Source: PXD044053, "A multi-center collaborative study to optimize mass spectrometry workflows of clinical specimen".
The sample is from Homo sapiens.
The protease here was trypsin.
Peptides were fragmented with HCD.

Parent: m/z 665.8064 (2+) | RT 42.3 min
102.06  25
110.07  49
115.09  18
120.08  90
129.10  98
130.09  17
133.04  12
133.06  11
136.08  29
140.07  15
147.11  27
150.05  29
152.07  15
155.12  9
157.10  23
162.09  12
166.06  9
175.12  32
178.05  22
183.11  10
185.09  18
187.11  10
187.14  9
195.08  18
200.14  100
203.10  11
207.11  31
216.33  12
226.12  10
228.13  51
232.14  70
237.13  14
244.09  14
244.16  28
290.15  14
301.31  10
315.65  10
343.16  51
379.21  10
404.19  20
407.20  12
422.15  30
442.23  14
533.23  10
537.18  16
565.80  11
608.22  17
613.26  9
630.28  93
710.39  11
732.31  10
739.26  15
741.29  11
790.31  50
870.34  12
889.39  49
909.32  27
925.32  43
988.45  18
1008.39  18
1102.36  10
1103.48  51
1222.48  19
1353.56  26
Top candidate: NIDVVC[Carbamidomethyl]PEGDGR (confidence 99%)
Modifications: carbamidomethylation on C6 | Elemental formula: C53H87N17O21S | Calculated mass: 1329.5983 Da | Precursor mass error: -0.1 ppm | Share of listed intensity explained: 40% | Taxon: Achromobacter lyticus | Stretches of unproven order: N1-I2, G9-D10
Assigned peaks: y1 (175.12), y2 (232.14), y4 (404.19), y5 (533.23), y6 (630.28), y6++ (315.65), y7 (790.31), y8 (889.39), y9 (988.45), y10 (1103.48), b2 (228.13), b3 (343.16), b4 (442.23), y6-NH3 (613.26), a2 (200.14), E immonium (102.06), C(cam) immonium (133.04)